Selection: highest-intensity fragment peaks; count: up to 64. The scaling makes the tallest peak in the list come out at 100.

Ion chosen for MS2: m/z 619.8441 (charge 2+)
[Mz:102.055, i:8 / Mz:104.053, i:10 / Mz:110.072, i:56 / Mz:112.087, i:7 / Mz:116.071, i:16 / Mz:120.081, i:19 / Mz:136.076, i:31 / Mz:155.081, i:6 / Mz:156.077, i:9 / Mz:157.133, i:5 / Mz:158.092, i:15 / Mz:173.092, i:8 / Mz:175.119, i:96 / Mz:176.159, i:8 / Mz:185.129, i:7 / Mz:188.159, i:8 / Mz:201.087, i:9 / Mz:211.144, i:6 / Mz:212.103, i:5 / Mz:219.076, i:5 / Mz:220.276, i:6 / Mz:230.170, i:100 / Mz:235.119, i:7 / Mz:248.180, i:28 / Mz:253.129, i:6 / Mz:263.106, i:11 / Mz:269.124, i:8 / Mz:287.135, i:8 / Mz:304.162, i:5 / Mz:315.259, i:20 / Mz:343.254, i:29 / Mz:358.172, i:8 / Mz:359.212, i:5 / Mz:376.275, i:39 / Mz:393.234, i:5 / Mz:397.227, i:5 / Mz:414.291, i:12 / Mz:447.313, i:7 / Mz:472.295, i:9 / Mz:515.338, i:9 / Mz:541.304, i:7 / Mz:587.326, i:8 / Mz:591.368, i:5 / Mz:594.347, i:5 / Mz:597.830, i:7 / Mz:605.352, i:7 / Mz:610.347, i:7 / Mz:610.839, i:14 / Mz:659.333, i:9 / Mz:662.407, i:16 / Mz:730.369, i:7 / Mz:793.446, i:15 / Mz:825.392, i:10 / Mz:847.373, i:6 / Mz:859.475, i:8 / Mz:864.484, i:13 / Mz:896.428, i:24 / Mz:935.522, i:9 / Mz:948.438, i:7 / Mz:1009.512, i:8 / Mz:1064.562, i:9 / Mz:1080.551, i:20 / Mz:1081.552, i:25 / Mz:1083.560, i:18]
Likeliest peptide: [TMT6plex]-IATFMAAER, probability 99%
Elemental formula: C52[13C]4H92N13[15N]O15S
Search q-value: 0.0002
Fragment ions:
175.119  y(1)
304.162  y(2)
825.392  y(7)
896.428  y(8)
343.254  b(1)
414.291  b(2)
515.338  b(3)
662.407  b(4)
793.446  b(5)
864.484  b(6)
935.522  b(7)
1064.562  b(8)
158.092  y(1)-NH3
287.135  y(2)-NH3
358.172  y(3)-NH3
315.259  a(1)
610.839  precursor-H2O^2
102.055  Imm-E
104.053  Imm-M
112.087  Imm-R-NH3
120.081  Imm-F
230.170  intact tag

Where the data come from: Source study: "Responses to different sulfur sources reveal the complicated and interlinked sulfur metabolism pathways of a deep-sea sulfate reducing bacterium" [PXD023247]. The sample originates from Oceanidesulfovibrio marinus. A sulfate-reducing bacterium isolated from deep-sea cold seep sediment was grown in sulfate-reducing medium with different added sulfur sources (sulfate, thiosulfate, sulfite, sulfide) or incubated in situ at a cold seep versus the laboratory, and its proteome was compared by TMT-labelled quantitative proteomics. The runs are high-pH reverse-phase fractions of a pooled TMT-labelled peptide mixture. Conditions of this sample: run type: fraction series; strain: CS1; material: cells. The proteins underwent trypsin digestion. How were the spectra acquired? On Q Exactive Plus, using HCD.